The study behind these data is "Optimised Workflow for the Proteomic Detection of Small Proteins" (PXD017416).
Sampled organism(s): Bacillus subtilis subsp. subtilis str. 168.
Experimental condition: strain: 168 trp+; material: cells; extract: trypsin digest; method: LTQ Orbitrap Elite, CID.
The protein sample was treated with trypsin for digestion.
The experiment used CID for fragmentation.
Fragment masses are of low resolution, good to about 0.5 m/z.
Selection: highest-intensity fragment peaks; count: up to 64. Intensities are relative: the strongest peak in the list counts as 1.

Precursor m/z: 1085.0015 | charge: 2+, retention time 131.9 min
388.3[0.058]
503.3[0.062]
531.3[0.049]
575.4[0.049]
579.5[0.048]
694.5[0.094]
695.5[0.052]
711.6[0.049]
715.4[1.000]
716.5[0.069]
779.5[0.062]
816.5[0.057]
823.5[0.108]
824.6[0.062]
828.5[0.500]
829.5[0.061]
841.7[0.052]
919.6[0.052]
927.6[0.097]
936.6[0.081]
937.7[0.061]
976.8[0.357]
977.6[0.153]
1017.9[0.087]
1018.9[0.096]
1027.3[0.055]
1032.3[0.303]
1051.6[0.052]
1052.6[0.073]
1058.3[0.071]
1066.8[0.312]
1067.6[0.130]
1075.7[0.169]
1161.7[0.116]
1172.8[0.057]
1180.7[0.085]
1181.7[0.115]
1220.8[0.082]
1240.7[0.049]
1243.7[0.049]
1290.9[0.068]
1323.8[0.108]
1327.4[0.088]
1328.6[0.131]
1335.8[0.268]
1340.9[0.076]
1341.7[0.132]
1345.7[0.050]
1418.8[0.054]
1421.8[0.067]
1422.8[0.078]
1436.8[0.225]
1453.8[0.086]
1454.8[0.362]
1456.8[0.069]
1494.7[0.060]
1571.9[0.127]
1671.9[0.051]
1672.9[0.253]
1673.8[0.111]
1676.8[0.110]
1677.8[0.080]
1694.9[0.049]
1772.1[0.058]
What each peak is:
y4: 388.3
y5 +D: 503.3
y8 +IPD: 828.5
y9 +V: 927.6
y11 +SF: 1161.7
y12 +E: 1290.9
y14 +GF: 1494.7
b12: 1341.7
b13 +I: 1454.8
b12-H2O: 1323.8
b13-H2O: 1436.8
y7 or b7-NH3: 715.4
y8 13C: 829.5
Suggested sequence: TLSN[Deamidated]EEGFESFVIPDDVGGR
Certainty: 80%
Also possible: something unlisted 20%